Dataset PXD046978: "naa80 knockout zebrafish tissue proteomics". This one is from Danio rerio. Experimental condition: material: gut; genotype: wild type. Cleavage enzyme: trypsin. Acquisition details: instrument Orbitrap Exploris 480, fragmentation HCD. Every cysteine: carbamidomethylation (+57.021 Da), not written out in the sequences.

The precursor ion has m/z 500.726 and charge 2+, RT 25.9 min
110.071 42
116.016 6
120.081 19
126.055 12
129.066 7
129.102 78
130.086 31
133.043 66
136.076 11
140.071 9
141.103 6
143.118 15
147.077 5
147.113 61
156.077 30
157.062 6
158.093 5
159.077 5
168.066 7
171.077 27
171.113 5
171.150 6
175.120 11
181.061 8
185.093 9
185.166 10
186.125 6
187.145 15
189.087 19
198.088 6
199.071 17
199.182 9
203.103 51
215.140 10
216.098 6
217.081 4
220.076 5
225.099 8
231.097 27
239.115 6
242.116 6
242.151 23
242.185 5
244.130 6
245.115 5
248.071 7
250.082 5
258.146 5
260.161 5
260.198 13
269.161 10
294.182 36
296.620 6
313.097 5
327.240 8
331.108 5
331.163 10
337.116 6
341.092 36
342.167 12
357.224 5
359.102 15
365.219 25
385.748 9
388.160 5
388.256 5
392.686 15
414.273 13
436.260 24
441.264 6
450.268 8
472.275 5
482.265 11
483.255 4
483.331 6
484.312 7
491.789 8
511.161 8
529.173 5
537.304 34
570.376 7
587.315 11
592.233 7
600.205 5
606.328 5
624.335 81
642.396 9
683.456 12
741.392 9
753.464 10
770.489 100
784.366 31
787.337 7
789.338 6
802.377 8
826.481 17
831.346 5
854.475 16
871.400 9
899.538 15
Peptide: ESCSTAAFK
How sure: 99%
Modifications: only the fixed ones
Formula: C41H65N11O16S
Share of listed intensity explained: 40%
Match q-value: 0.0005
Protein: Carnitine O-palmitoyltransferase 2, mitochondrial (cpt2, Q5U3U3)
Residues: 499-507
Cleavage: one end was not made by the enzyme
Order not fixed by the main ion series: none
Interpreted peaks:
mz,ion
147.11,y1
294.18,y2
365.22,y3
436.26,y4
537.30,y5
624.34,y6
784.37,y7
392.69,y7++
871.40,y8
217.08,b2
129.10,y1-H2O
130.09,y1-NH3
606.33,y6-H2O
199.07,b2-H2O
359.10,b3-H2O
189.09,a2
244.13,int. TAA
331.16,int. STAA
120.08,imm. F
133.04,imm. C(cam)